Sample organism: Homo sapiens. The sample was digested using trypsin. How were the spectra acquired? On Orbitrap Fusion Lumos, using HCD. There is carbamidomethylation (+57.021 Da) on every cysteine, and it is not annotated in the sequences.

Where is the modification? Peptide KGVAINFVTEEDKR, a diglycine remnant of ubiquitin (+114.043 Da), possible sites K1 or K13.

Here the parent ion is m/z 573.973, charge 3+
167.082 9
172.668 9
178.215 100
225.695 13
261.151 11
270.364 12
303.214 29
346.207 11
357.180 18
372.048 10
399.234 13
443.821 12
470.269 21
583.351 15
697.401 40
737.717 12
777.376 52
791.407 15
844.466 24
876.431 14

site: K1 | peptide: K(gg)GVAINFVTEEDKR. Take y2+ at 303.214, b6+ at 697.401 and y6+ at 777.376: this evidence fits K1 and not K13.

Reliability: high, 99%
Ion assignments: 303.214 = y2+, 399.234 = b3+, 470.269 = b4+, 583.351 = b5+, 697.401 = b6+, 777.376 = y6+, 844.466 = b7+, 876.431 = y7+